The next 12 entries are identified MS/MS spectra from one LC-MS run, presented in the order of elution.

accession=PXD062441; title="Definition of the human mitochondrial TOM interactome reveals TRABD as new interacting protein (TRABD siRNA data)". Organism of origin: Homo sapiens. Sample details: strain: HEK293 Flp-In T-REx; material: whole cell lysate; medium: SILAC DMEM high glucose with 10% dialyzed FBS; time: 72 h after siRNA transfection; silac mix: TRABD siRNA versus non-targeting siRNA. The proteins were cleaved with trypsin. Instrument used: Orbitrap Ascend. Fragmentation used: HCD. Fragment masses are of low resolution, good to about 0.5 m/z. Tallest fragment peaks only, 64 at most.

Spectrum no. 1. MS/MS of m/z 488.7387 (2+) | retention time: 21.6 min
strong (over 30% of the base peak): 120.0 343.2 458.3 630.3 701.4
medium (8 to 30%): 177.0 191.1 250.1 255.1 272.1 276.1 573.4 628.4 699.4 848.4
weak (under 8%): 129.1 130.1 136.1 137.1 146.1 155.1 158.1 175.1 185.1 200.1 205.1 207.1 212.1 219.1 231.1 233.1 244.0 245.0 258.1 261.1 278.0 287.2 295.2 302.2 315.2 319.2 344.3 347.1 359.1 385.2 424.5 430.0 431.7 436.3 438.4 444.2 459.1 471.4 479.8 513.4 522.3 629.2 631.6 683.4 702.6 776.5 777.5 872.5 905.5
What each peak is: 136.1 (imm Y) | 185.1 (y1) | 250.1 (a2) | 255.1 (y2-NH3) | 261.1 (b2-NH3) | 272.1 (y2) | 278.0 (b2) | 385.2 (y3) | 479.8 (precursor-H2O²⁺) | 513.4 (y4) | 628.4 (y5) | 629.2 (y5 M+1) | 699.4 (y6)
Sequence: NYADQISR[+10.0083] (confidence 90%)

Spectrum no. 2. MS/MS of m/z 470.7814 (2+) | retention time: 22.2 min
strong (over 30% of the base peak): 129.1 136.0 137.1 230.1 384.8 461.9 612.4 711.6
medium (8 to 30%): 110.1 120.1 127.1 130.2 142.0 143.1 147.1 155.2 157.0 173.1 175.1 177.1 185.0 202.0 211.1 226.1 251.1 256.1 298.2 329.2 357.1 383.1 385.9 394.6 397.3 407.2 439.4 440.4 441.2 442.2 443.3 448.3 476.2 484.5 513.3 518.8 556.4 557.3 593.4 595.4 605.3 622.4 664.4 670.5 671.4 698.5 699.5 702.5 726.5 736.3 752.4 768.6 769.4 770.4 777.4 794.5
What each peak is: 129.1 (y1-H2O) | 147.1 (y1) | 173.1 (b1) | 230.1 (b2) | 329.2 (b3) | 357.1 (y3) | 384.8 (y7²⁺) | 461.9 (precursor-H2O²⁺) | 513.3 (y4) | 612.4 (y5) | 664.4 (b6-NH3) | 711.6 (y6) | 768.6 (y7) | 769.4 (y7 M+1) | 777.4 (b7-NH3) | 794.5 (b7)
Sequence: [+57.0215]-DGVVRPLK (confidence 85%)

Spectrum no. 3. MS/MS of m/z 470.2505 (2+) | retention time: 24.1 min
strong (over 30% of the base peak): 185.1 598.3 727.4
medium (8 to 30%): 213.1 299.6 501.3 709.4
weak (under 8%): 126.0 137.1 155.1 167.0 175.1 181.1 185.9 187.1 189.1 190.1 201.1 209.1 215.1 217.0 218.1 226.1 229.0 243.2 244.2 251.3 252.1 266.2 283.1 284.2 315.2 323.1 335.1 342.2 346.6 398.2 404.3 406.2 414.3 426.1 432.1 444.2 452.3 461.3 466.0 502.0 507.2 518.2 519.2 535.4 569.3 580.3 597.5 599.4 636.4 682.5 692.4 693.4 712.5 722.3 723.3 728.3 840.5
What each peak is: 185.1 (y1 or a2) | 213.1 (b2) | 284.2 (y2) | 299.6 (y5²⁺) | 342.2 (b3) | 501.3 (y4) | 580.3 (y5-H2O) | 598.3 (y5) | 599.4 (y5 M+1) | 709.4 (y6-H2O) | 727.4 (y6) | 728.3 (y6 M+1) | 840.5 (y7)
Sequence: VIEPGC[+57.0215]VR[+10.0083] (confidence 99%)

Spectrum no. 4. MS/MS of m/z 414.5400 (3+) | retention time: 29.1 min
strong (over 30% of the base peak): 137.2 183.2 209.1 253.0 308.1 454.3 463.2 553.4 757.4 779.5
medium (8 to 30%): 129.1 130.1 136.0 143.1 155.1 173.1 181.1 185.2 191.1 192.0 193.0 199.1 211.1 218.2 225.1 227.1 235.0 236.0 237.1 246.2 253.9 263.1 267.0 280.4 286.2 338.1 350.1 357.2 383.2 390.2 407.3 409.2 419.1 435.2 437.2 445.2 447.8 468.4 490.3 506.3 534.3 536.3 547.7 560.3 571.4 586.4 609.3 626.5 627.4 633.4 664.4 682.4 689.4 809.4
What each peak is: 137.2 (y1-H2O) | 155.1 (y1) | 191.1 (a2) | 286.2 (y2 or y5²⁺) | 357.2 (y3) | 447.8 (y8²⁺) | 547.7 (y10²⁺) | 571.4 (y5) | 757.4 (y7)
Sequence: FAEHGETLAMK[+8.0142] (confidence 90%)

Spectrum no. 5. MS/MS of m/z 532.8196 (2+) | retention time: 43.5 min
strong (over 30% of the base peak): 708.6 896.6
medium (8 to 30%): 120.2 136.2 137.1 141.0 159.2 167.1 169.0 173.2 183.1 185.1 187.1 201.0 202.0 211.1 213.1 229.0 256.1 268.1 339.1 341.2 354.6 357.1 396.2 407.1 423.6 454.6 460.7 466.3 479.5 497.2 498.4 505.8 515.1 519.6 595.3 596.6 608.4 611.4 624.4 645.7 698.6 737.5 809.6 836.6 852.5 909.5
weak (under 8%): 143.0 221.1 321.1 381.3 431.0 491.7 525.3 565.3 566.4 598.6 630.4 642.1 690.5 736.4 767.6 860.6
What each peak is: 141.0 (a2) | 167.1 (y1-H2O) | 169.0 (b2) | 185.1 (y1) | 256.1 (b3) | 339.1 (b4-H2O) | 357.1 (b4) | 498.4 (y4) | 611.4 (y5) | 690.5 (y6-H2O) | 708.6 (y6) | 809.6 (y7) | 896.6 (y8)
Sequence: APSTPLLTVR[+10.0083] (confidence 99%)

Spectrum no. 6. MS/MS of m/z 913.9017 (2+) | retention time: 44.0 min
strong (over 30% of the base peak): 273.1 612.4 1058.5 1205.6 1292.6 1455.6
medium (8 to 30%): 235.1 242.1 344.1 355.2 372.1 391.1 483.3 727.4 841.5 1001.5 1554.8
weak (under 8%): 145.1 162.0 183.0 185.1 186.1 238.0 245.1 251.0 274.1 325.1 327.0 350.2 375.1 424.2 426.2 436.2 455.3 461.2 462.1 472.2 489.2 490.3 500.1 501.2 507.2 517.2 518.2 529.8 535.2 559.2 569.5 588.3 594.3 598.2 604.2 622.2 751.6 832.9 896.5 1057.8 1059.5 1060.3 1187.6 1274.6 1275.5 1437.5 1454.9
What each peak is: 145.1 (b2) | 185.1 (y1) | 242.1 (y2) | 245.1 (a3) | 273.1 (b3) | 344.1 (a4) | 355.2 (b4-NH3 or y3) | 372.1 (b4) | 426.2 (y4) | 483.3 (y5) | 507.2 (a5) | 517.2 (b5-H2O) | 518.2 (b5-NH3) | 529.8 (y10²⁺) | 535.2 (b5) | 612.4 (y6) | 622.2 (b6) | 727.4 (y7) | 841.5 (y8) | 1001.5 (y9) | 1058.5 (y10) | 1059.5 (y10 M+1) | 1205.6 (y11) | 1274.6 (y12-H2O) | 1275.5 (y12-H2O M+1) | 1292.6 (y12) | 1455.6 (y13) | 1554.8 (y14)
Sequence: SGQVYSFGC[+57.0215]NDEGALGR[+10.0083] (confidence 99%)

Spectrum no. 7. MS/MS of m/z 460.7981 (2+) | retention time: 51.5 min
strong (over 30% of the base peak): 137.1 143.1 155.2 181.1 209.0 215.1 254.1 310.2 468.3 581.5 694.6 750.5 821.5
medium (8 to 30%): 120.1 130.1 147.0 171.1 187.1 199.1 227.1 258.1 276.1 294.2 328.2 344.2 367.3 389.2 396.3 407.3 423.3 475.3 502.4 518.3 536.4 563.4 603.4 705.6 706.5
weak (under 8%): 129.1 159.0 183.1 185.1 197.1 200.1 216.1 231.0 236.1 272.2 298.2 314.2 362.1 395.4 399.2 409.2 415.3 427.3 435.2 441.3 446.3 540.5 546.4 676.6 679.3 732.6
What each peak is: 137.1 (y1-H2O) | 155.2 (y1) | 199.1 (a2) | 209.0 (b2-H2O) | 227.1 (b2) | 254.1 (y2) | 367.3 (y3) | 396.3 (y7²⁺) | 435.2 (b4-H2O) | 468.3 (y4) | 536.4 (b5-H2O) | 563.4 (y5-H2O) | 581.5 (y5) | 676.6 (y6-H2O) | 694.6 (y6)
Sequence: EPLLTLVK[+8.0142] (confidence 99%)

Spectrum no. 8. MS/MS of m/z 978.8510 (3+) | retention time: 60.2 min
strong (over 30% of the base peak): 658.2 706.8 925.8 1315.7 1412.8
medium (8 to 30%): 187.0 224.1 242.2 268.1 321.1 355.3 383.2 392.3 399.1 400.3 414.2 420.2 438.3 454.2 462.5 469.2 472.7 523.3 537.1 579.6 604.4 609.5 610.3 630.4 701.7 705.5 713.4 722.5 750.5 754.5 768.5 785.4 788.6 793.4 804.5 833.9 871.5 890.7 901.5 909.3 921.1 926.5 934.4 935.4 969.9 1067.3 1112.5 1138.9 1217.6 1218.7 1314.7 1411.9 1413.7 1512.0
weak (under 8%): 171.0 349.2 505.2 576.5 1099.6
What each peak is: 171.0 (b2) | 355.3 (b4-H2O) | 505.2 (y5-H2O) | 523.3 (y5) | 604.4 (y6-H2O) | 658.2 (y12²⁺) | 706.8 (y13²⁺) | 750.5 (y7) | 788.6 (b8) | 871.5 (b9-H2O) | 925.8 (y18²⁺) | 1218.7 (y11) | 1315.7 (y12) | 1412.8 (y13) | 1413.7 (y13 M+1) | 1512.0 (y14)
Sequence: AVTTVTQSTPVPGPSVPPPEELQVSPGPR[+10.0083] (confidence 90%)

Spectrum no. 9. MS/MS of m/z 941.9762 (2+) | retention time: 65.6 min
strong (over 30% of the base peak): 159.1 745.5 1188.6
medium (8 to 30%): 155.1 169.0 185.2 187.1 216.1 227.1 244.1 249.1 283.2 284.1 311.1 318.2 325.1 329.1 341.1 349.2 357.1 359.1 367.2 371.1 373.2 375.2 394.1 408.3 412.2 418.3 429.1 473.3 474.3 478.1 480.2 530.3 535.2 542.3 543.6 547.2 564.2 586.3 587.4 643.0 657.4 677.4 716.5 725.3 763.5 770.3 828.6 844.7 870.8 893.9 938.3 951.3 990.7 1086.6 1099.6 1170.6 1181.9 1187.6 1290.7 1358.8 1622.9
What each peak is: 155.1 (y1) | 283.2 (a2) | 311.1 (b2) | 318.2 (y2) | 394.1 (b3-H2O) | 412.2 (b3) | 478.1 (y3) | 535.2 (y4) | 564.2 (b5-H2O) | 677.4 (b6-H2O) | 745.5 (y6) | 1170.6 (y11-H2O) | 1188.6 (y11) | 1358.8 (y13)
Sequence: YFTLGLPTGSTPLGC[+57.0215]YK[+8.0142] (confidence 99%)

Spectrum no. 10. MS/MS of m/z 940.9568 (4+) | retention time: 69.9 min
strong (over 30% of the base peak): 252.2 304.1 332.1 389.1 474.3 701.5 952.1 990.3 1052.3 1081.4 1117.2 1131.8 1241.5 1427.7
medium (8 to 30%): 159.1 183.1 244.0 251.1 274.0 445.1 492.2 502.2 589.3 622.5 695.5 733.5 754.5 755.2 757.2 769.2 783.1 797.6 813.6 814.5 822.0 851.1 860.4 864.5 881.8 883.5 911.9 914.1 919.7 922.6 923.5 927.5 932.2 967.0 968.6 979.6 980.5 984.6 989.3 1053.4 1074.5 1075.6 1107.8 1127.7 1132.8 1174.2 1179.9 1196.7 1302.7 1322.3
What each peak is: 159.1 (imm W) | 252.2 (y2) | 332.1 (b3-H2O) | 389.1 (b4-H2O) | 492.2 (y5-NH3 or a5) | 502.2 (b5-H2O) | 589.3 (b6-H2O) | 622.5 (y6) | 813.6 (b15²⁺) | 968.6 (y17²⁺) | 990.3 (y27³⁺) | 1052.3 (y28³⁺) | 1081.4 (y29³⁺) | 1107.8 (b21²⁺) | 1196.7 (y10) | 1322.3 (y24²⁺) | 1427.7 (y26²⁺)
Sequence: EGYGLSWNPNLSGHLLSASDDHTIC[+57.0215]LWDISAVPK[+8.0142] (confidence 90%)

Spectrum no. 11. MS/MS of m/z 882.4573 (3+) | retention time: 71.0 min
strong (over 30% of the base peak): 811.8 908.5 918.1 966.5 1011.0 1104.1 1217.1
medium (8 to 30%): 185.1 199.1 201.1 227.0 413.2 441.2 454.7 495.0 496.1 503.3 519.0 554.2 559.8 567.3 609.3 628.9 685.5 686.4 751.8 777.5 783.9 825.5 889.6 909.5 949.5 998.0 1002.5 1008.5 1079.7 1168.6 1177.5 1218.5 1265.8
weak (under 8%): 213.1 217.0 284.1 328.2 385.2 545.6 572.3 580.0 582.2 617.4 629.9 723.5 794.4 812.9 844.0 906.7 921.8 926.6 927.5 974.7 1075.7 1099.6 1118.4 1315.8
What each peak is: 185.1 (y1) | 213.1 (b2) | 284.1 (y5²⁺) | 567.3 (y5) | 628.9 (y11²⁺ or b11-H2O²⁺) | 686.4 (y12²⁺ or b12-H2O²⁺) | 751.8 (y13²⁺) | 777.5 (y7) | 811.8 (y21³⁺) | 825.5 (y14²⁺) | 889.6 (y15²⁺ or y8-NH3) | 906.7 (y8) | 918.1 (y16²⁺) | 974.7 (b17-H2O²⁺) | 1011.0 (y17²⁺) | 1075.7 (y18²⁺) | 1079.7 (b19-H2O²⁺) | 1104.1 (y19²⁺) | 1168.6 (y20²⁺) | 1217.1 (y21²⁺)
Sequence: IVPEGEWGQFMDALR[+10.0083]EPLPATLR[+10.0083] (confidence 99%)

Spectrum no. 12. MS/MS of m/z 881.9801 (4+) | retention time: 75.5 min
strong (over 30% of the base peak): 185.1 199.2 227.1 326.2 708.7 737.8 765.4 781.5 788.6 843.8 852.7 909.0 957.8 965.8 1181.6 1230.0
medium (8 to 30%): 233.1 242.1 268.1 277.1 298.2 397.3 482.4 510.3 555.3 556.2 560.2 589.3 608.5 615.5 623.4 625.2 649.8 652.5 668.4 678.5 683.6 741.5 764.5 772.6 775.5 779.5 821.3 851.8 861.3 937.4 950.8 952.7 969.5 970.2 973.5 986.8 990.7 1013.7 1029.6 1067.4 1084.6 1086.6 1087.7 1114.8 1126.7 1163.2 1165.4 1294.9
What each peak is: 199.2 (a2) | 227.1 (b2) | 268.1 (y2) | 298.2 (a3) | 326.2 (b3) | 482.4 (a5) | 510.3 (b5) | 608.5 (y5) | 788.6 (y14²⁺) | 852.7 (y15²⁺) | 909.0 (y16²⁺) | 937.4 (b9) | 965.8 (y17²⁺) | 973.5 (b27³⁺) | 1029.6 (y8) | 1067.4 (y29³⁺) | 1086.6 (y19²⁺ or b30³⁺) | 1126.7 (y9) | 1230.0 (y22²⁺) | 1294.9 (y23²⁺)
Sequence: LLVLAGPC[+57.0215]LEETGELLLQTGGFSPHHFLQVLK[+8.0142] (confidence 99%)